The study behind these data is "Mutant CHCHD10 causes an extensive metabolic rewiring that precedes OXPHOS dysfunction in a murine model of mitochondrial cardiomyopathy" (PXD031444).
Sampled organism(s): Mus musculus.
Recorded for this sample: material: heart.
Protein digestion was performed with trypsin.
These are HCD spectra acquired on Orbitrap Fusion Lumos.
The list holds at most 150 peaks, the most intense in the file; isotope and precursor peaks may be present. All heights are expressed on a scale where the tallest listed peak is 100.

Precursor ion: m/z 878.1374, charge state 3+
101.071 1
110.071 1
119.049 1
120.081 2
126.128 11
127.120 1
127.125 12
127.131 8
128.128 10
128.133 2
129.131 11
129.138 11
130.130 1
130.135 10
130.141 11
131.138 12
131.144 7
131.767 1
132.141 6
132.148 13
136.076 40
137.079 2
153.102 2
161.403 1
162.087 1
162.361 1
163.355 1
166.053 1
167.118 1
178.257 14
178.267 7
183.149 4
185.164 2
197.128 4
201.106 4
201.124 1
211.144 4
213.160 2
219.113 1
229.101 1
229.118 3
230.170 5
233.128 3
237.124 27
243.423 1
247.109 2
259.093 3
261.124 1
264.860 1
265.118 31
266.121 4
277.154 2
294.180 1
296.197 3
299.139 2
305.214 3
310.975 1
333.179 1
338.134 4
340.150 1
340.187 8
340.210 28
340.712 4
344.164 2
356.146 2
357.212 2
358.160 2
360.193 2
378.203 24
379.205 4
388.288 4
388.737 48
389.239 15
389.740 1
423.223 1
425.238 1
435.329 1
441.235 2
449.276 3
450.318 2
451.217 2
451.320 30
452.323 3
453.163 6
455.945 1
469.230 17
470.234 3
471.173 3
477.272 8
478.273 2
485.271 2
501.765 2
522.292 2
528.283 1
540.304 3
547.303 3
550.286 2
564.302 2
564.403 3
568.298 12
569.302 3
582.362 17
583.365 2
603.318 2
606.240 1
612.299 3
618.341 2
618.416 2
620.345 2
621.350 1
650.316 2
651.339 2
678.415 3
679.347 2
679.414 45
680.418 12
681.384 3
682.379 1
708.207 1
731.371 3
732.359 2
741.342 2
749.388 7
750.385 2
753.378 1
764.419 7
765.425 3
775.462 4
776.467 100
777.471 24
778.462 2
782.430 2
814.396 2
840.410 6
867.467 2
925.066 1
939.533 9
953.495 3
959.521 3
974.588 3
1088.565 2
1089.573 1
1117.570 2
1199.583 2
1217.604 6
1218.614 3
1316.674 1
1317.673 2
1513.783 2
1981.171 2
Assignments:
101.071 → Q immonium
126.128 → reporter ion
127.120 → reporter ion
127.125 → reporter ion
127.131 → reporter ion
128.128 → reporter ion
128.133 → reporter ion
129.131 → reporter ion
129.138 → reporter ion
130.130 → reporter ion
130.135 → reporter ion
130.141 → reporter ion
131.138 → reporter ion
131.144 → reporter ion
132.141 → reporter ion
132.148 → reporter ion
136.076 → Y immonium
137.079 → Y immonium 13C
183.149 → internal PL-CO
185.164 → internal LV-CO
201.106 → internal PM-CO
201.124 → internal EV-CO
211.144 → internal PL
213.160 → internal LV
229.101 → internal PM
229.118 → internal EV
233.128 → internal YP-CO
237.124 → a2
247.109 → b2-H2O
259.093 → internal EE
261.124 → internal YP
265.118 → b2
266.121 → b2 13C
277.154 → internal YL
305.214 → tag ion
340.150 → internal EEV-H2O
340.187 → internal PLE
340.210 → y3^2
340.712 → y3^2 13C
357.212 → internal LVSG
358.160 → internal EEV
360.193 → b3-H2O
378.203 → b3
379.205 → b3 13C
388.737 → y4^2
389.239 → y4^2 13C
389.740 → y4^2 13C2
449.276 → a4
451.320 → y1
452.323 → y1 13C
469.230 → internal PLEE
470.234 → internal PLEE 13C
477.272 → b4
478.273 → b4 13C
564.302 → b5
568.298 → internal PLEEV
569.302 → internal PLEEV 13C
582.362 → y2
583.365 → y2 13C
603.318 → b6-H2O
679.414 → y3
680.418 → y3 13C
681.384 → internal PLEEVI
731.371 → b7-H2O
732.359 → b7-NH3
749.388 → b7
750.385 → b7 13C
776.467 → y4
777.471 → y4 13C
939.533 → y5
959.521 → b9
1088.565 → b10
1089.573 → b10 13C
1217.604 → b11
1218.614 → b11 13C
1316.674 → b12
1317.673 → b12 13C
1513.783 → b14-NH3
Match: TYLVSGQPLEEVITYYPPMK[TMTpro] (firm)
Elemental formula: C117[13C]7H191N23[15N]2O35S
Theoretical neutral mass: 2631.3831 Da
Precursor mass error: +2.8 ppm
Bond coverage: 14 of 19
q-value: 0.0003
Protein: Prostaglandin E synthase 2 (Ptges2, Q8BWM0)
Protein positions: 173-192
Organism: Mus musculus
Neutral mass: 2631.390 Da